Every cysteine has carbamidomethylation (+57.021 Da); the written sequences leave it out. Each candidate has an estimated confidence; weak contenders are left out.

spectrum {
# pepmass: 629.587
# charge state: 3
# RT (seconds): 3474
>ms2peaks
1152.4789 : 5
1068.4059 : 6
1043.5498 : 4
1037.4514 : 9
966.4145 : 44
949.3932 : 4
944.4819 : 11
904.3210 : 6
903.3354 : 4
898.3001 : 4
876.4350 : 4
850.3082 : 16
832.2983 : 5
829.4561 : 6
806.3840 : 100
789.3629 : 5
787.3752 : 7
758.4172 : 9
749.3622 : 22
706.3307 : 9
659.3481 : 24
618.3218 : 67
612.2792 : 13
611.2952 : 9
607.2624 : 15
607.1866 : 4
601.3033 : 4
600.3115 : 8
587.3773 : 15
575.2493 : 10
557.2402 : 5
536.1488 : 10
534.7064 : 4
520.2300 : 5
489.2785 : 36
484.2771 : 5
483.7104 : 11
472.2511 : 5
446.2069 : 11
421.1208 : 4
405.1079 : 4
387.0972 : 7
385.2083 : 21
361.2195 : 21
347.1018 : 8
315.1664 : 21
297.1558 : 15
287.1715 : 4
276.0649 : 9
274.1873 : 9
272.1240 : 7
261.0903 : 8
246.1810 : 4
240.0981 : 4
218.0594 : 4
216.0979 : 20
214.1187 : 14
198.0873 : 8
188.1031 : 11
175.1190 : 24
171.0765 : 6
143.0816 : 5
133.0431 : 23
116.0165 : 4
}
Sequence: NTVMECDACGMQ(deam)QSVR
Assignment confidence: almost certain, 98%
Elemental formula: C71H119N23O29S4 | Calculated mass: 1885.7427 Da | Share of listed intensity explained: 72% | Bond coverage: 14 of 15 | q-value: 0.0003 | Protein's organism: Homo sapiens | Residues the ladder does not order: N1-T2
Matched peaks:
175.1190 y1
274.1873 y2
361.2195 y3
489.2785 y4
618.3218 y5
749.3622 y6
806.3840 y7
966.4145 y8
483.7104 y8(2+)
1037.4514 y9
1152.4789 y10
216.0979 b2
315.1664 b3
446.2069 b4
575.2493 b5
850.3082 b7
472.2511 y4-NH3
600.3115 y5-H2O
789.3629 y7-NH3
949.3932 y8-NH3
198.0873 b2-H2O
297.1558 b3-H2O
557.2402 b5-H2O
832.2983 b7-H2O
903.3354 b8-H2O
904.3210 b8-NH3
188.1031 a2
287.1715 a3
218.0594 CG internal
261.0903 ME internal
276.0649 CD internal
347.1018 CDA internal
387.0972 ECD-H2O internal
405.1079 ECD internal
421.1208 MEC internal
536.1488 MECD internal
133.0431 C(cam) immonium

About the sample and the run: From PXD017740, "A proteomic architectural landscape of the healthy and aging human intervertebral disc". In terms of species, the sample is from Homo sapiens. Sample conditions: material: intervertebral disc; extract: 4M guanidine hydrochloride extract, tryptic peptides; fraction: high pH reversed-phase fraction 2. The digest was prepared with trypsin. MS instrument: Orbitrap Fusion Lumos | fragmentation: HCD.